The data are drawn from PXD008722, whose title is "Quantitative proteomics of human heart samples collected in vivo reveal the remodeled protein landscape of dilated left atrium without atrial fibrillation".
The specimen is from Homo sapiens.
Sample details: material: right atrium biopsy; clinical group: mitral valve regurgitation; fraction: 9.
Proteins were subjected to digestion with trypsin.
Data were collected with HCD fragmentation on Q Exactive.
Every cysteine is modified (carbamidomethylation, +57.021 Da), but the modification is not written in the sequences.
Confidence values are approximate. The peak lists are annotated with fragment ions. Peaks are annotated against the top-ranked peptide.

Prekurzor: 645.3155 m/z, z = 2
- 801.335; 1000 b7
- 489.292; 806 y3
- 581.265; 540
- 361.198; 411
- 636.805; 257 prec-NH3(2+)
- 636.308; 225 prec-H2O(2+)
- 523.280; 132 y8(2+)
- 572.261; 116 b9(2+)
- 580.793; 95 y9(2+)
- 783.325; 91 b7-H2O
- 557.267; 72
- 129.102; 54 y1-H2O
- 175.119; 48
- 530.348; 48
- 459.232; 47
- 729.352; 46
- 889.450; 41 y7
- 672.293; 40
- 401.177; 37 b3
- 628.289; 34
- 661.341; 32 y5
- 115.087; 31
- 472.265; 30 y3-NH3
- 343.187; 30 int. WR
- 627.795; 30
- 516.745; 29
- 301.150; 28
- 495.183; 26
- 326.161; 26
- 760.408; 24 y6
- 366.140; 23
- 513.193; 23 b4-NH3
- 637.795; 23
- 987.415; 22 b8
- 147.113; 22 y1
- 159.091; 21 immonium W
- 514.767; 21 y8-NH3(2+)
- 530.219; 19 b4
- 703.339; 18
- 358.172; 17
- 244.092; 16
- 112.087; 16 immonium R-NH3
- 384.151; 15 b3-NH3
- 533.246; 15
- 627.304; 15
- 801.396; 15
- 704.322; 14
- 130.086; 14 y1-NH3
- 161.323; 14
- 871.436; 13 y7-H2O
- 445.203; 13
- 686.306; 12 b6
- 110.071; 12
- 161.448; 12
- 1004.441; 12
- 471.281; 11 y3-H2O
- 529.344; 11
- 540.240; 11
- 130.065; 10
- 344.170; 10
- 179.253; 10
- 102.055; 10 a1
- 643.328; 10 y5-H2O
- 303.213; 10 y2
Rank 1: EN(deam)REVGDWRK
Estimated confidence: strong, 90%
Mods: deamidation on N2 | Mass error: +0.3 ppm | Intensity explained: 65% | Source protein: Troponin I, cardiac muscle (TNNI3, P19429) | Residues: 184-193 | Precursor neutral mass: 1288.616 Da | Order taken from the database: none